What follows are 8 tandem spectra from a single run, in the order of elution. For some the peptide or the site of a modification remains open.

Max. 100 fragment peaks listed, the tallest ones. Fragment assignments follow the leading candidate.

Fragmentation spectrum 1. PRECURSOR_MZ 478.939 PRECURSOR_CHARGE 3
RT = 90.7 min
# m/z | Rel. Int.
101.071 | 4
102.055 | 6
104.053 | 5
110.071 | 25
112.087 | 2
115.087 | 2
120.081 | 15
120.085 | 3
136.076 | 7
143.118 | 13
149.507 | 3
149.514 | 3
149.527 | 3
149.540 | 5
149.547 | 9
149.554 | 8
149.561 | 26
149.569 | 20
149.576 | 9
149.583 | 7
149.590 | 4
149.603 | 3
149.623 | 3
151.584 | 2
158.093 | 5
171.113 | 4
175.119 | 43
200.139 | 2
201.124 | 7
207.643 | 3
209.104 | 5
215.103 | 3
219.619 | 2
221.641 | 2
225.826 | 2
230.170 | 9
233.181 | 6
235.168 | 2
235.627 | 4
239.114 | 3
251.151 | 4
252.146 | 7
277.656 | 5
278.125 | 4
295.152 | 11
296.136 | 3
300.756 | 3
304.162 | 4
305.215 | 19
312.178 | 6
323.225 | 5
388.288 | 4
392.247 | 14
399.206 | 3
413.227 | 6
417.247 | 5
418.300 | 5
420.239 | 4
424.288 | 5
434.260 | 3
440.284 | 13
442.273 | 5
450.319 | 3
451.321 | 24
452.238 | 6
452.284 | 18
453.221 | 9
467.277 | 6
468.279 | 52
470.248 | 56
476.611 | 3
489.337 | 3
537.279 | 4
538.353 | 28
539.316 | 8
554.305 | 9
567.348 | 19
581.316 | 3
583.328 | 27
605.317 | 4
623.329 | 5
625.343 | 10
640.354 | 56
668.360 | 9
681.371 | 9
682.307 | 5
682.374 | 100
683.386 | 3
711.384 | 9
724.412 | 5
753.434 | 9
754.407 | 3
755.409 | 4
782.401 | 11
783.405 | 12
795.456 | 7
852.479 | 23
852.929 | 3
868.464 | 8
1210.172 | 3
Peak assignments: 175.119 = y1 +R | 312.178 = y2 +H | 413.227 = y3 +T | 470.248 = y4 +G | 235.627 = y4++ | 583.328 = y5 +L | 640.354 = y6 +G | 753.434 = y7 +L | 868.464 = y8 +D | 468.279 = b1 +[TMTpro]-Y | 567.348 = b2 +V | 682.374 = b3 +D | 795.456 = b4 +L | 852.479 = b5 +G | 158.093 = y1-NH3 | 295.152 = y2-NH3 | 452.238 = y4-H2O | 453.221 = y4-NH3 | 623.329 = y6-NH3 | 440.284 = a1 | 143.118 = int(LG-CO) | 171.113 = int(LG) | 215.103 = int(VD) | 239.114 = int(TH) | 278.125 = int(GTH-H2O) | 296.136 = int(GTH) | 110.071 = imm H | 112.087 = imm R-NH3 | 136.076 = imm Y | 305.215 = cleaved tag
Shortlist:
* [TMTpro]-YVDLGLGTHR: near certain
Modified residues: a TMTpro tag on the N-terminus
Elemental formula: C58[13C]7H104N16[15N]2O18

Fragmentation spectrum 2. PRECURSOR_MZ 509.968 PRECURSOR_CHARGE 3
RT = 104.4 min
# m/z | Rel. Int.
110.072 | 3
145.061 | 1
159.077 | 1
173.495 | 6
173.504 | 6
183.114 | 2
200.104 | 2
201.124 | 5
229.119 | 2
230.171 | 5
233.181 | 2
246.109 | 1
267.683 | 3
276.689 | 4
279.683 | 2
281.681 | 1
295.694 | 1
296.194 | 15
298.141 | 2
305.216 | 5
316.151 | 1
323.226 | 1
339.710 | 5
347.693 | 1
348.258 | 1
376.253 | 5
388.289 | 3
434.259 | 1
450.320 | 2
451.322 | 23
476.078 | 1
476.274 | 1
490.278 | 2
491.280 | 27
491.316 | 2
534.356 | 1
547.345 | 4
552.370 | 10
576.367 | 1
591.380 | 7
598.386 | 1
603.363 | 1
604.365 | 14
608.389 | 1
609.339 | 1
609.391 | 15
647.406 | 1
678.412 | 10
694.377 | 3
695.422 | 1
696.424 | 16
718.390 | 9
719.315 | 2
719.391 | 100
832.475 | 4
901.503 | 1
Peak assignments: 451.322 = y1 +K[TMTpro] | 552.370 = y2 +T | 276.689 = y2++ | 609.391 = y3 +G | 696.424 = y4 +S | 376.253 = b1 +[TMTpro]-A | 491.280 = b2 +D | 604.365 = b3 +L | 719.391 = b4 +D | 832.475 = b5 +I | 534.356 = y2-H2O | 267.683 = y2-H2O++ | 591.380 = y3-H2O | 296.194 = y3-H2O++ | 678.412 = y4-H2O | 339.710 = y4-H2O++ | 901.503 = b6-H2O | 348.258 = a1 | 576.367 = a3 | 145.061 = int(SG) | 159.077 = int(GT) | 183.114 = int(IS-H2O) | 201.124 = int(IS) | 229.119 = int(DL) | 246.109 = int(SGT) | 298.141 = int(DIS-H2O) | 316.151 = int(DIS) | 305.216 = cleaved tag
Shortlist:
* [TMTpro]-ADLDISGTK[TMTpro]: near certain
Modified residues: a TMTpro tag on the N-terminus and a TMTpro tag on K9
Elemental formula: C54[13C]14H116N12[15N]4O22

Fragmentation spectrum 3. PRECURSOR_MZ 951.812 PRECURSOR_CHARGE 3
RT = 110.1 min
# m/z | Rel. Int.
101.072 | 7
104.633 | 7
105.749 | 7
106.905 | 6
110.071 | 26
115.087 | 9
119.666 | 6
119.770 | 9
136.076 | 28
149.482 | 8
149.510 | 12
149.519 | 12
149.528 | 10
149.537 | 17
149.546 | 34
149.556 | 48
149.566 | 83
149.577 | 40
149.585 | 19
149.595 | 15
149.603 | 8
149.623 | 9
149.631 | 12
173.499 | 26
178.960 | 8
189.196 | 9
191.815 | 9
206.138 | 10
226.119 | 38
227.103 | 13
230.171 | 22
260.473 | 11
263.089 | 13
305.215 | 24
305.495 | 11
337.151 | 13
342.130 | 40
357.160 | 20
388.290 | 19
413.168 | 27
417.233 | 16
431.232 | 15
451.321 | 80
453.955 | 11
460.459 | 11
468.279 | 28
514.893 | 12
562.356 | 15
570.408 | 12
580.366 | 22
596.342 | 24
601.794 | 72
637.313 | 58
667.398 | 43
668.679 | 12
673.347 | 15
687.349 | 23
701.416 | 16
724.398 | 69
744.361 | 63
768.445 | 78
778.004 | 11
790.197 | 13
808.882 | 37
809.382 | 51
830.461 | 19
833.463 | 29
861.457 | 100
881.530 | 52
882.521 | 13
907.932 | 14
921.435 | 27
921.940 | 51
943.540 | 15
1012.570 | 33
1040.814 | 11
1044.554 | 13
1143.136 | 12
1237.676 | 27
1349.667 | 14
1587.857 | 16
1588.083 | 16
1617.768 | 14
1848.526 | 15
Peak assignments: 451.321 = y1 +K[TMTpro] | 580.366 = y2 +E | 667.398 = y3 +S | 768.445 = y4 +T | 881.530 = y5 +L | 1012.570 = y6 +M | 1237.676 = y8 +PQ | 468.279 = b1 +[TMTpro]-Y | 596.342 = b2 +Q | 724.398 = b3 +Q | 861.457 = b4 +H | 431.232 = b4++ | 601.794 = b7++ +PED | 637.313 = b8++ +A | 744.361 = b10++ +VD | 808.882 = b11++ +E | 921.435 = b13++ +PQ | 562.356 = y2-H2O | 833.463 = a4 | 226.119 = int(PQ) | 227.103 = int(PE) | 342.130 = int(PED) | 357.160 = int(PQM) | 413.168 = int(PEDA) | 101.072 = imm Q | 110.071 = imm H | 136.076 = imm Y | 305.215 = cleaved tag | 809.382 = b11++ M+1 | 921.940 = b13++ M+1
Shortlist:
* [TMTpro]-YQQHPEDAVDEPQMLTSEK[TMTpro]: near certain
Modified residues: a TMTpro tag on the N-terminus and a TMTpro tag on K19
Elemental formula: C111[13C]14H195N27[15N]4O42S

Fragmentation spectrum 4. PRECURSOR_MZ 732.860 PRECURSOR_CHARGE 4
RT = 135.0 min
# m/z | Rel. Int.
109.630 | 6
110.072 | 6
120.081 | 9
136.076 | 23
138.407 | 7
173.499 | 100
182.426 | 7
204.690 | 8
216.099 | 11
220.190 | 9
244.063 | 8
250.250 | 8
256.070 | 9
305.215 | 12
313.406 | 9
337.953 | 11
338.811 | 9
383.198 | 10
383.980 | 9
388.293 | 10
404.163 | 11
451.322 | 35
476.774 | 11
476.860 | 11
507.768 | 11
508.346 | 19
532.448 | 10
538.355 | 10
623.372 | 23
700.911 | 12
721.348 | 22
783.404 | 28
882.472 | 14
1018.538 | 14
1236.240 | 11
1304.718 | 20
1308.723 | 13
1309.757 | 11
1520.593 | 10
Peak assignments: 451.322 = y1 +K[TMTpro] | 508.346 = y2 +G | 623.372 = y3 +D | 783.404 = y4 +C[Carbamidomethyl] | 882.472 = y5 +V | 383.198 = y4-H2O++ | 216.099 = int(GGT) | 136.076 = imm Y | 305.215 = cleaved tag
Shortlist:
* [TMTpro]-TGGTYGEDLGADYNLSQVC[Carbamidomethyl]DGK[TMTpro]: toss-up

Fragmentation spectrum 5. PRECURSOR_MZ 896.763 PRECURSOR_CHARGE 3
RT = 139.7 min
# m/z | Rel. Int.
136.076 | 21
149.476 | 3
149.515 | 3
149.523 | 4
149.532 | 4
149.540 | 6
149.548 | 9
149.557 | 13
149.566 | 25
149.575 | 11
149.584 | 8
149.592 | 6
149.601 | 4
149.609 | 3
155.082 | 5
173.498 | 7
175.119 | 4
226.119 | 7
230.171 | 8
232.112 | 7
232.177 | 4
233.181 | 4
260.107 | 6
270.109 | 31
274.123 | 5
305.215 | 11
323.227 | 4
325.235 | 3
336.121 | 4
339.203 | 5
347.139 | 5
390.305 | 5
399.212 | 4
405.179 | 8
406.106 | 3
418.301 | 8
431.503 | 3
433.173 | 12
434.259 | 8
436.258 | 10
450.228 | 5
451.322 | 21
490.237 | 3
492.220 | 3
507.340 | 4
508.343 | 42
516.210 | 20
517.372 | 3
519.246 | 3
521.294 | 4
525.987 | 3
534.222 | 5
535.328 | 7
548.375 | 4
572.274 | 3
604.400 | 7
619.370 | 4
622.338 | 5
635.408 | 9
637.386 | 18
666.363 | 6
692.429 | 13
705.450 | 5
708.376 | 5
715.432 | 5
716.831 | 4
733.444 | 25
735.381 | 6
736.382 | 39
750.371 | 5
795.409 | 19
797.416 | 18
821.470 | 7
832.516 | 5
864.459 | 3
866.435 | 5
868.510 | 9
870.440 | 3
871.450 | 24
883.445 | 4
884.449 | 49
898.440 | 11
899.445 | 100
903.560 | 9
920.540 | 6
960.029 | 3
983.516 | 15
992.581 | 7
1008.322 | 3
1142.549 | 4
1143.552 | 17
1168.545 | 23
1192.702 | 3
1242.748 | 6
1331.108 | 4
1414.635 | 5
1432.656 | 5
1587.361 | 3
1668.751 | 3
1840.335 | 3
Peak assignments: 451.322 = y1 +K[TMTpro] | 508.343 = y2 +G | 637.386 = y3 +E | 797.416 = y4 +C[Carbamidomethyl] | 399.212 = y4++ | 884.449 = y5 +S | 983.516 = y6 +V | 1143.552 = y7 +C[Carbamidomethyl] | 572.274 = y7++ | 434.259 = b1 +[TMTpro]-E | 521.294 = b2 +S | 622.338 = b3 +T | 736.382 = b4 +N | 899.445 = b5 +Y | 1168.545 = b8 +PGD | 1432.656 = b10 +YT | 619.370 = y3-H2O | 866.435 = y5-H2O | 1414.635 = b10-H2O | 871.450 = a5 | 155.082 = int(PG) | 232.112 = int(C[Carbamidomethyl]V-CO) | 260.107 = int(C[Carbamidomethyl]V) | 270.109 = int(PGD) | 274.123 = int(LC[Carbamidomethyl]) | 336.121 = int(GDY) | 347.139 = int(C[Carbamidomethyl]VS) | 433.173 = int(YPGD) | 534.222 = int(PGDYT) | 136.076 = imm Y | 305.215 = cleaved tag
Shortlist:
* [TMTpro]-ESTNYPGDYTLC[Carbamidomethyl]VSC[Carbamidomethyl]EGK[TMTpro]: near certain
Modified residues: a TMTpro tag on the N-terminus, carbamidomethylation on C12, carbamidomethylation on C15 and a TMTpro tag on K18
Elemental formula: C102[13C]14H180N24[15N]4O40S2

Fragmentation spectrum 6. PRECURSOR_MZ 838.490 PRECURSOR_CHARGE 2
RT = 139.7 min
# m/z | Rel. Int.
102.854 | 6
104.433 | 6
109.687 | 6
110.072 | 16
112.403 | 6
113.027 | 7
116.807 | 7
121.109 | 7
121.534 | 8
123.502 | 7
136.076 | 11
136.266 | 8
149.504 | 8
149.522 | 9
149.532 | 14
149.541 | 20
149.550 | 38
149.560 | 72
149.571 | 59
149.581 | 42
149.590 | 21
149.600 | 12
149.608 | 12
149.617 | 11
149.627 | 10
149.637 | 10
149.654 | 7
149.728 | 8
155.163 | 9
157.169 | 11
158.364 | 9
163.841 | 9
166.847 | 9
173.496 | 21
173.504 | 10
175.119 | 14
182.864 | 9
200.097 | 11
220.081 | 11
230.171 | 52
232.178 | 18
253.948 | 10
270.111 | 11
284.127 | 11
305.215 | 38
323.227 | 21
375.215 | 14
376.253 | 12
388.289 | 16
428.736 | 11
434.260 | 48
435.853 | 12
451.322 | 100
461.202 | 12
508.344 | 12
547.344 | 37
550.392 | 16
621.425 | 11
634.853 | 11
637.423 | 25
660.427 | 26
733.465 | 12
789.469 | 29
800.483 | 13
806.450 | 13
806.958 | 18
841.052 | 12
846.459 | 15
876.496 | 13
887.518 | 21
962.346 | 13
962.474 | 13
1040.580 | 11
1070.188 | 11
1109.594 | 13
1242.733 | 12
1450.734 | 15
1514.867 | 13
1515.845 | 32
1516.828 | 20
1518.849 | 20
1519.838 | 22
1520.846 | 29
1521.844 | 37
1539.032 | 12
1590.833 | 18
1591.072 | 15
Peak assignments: 451.322 = y1 +K[TMTpro] | 550.392 = y2 +V | 637.423 = y3 +S | 800.483 = y4 +Y | 887.518 = y5 +S | 1242.733 = y8 +LIE | 434.260 = b1 +[TMTpro]-E | 547.344 = b2 +L | 660.427 = b3 +I | 789.469 = b4 +E | 876.496 = b5 +S | 136.076 = imm Y | 305.215 = cleaved tag
Shortlist:
* [TMTpro]-ELIESYSVK[TMTpro]: near certain
Modified residues: a TMTpro tag on the N-terminus and a TMTpro tag on K9
Elemental formula: C64[13C]14H128N12[15N]4O23

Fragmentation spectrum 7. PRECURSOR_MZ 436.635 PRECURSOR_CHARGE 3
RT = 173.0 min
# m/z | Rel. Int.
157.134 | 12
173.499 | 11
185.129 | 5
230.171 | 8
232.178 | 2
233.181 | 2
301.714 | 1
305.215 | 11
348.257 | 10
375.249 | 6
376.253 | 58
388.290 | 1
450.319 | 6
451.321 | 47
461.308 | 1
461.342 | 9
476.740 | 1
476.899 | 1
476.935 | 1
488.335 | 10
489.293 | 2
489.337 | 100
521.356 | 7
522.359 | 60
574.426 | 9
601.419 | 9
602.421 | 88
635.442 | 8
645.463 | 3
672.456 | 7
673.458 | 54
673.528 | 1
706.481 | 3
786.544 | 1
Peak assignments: 451.321 = y1 +K[TMTpro] | 522.359 = y2 +A | 635.442 = y3 +L | 706.481 = y4 +A | 376.253 = b1 +[TMTpro]-A | 489.337 = b2 +L | 602.421 = b3 +L | 673.458 = b4 +A | 786.544 = b5 +L | 348.257 = a1 | 461.342 = a2 | 574.426 = a3 | 645.463 = a4 | 157.134 = int(LA-CO) | 185.129 = int(LA) | 305.215 = cleaved tag
Shortlist:
* [TMTpro]-ALLALAK[TMTpro]: near certain
Modified residues: a TMTpro tag on the N-terminus and a TMTpro tag on K7
Elemental formula: C49[13C]14H112N10[15N]4O14

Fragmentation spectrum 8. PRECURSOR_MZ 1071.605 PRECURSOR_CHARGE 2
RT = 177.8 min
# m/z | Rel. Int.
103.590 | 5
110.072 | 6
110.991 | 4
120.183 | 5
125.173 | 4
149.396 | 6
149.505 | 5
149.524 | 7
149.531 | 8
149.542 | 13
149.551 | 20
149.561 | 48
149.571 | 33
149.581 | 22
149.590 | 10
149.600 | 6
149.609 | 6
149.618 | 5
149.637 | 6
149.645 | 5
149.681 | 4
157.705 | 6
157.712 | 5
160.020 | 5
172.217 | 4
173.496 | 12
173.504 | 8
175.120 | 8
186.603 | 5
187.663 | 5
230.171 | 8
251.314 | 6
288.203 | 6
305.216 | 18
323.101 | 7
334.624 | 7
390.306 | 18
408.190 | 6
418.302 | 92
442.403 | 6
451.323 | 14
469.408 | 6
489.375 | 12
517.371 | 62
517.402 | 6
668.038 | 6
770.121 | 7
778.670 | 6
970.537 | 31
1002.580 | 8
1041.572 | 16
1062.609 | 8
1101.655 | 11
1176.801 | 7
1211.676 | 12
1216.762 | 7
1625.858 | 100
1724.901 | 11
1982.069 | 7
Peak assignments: 175.120 = y1 +R | 288.203 = y2 +L | 970.537 = y8 | 1041.572 = y9 +A | 1211.676 = y11 +AV | 1625.858 = y15 | 1724.901 = y16 +V | 418.302 = b1 +[TMTpro]-L | 517.371 = b2 +V | 1002.580 = b7 | 1101.655 = b8 +V | 390.306 = a1 | 489.375 = a2 | 1062.609 = parent-H2O++ | 305.216 = cleaved tag
Shortlist:
* [TMTpro]-LVPTSEAVAPQSQELLR: near certain
Modified residues: a TMTpro tag on the N-terminus
Elemental formula: C88[13C]7H161N23[15N]2O30

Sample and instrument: The material is from Mus musculus. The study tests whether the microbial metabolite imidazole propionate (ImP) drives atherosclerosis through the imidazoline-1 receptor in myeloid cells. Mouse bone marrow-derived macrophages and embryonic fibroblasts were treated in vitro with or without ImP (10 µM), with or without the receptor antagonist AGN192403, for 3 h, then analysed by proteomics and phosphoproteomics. Proteolytic enzyme: trypsin. MS instrument: Orbitrap Fusion | fragmentation: HCD.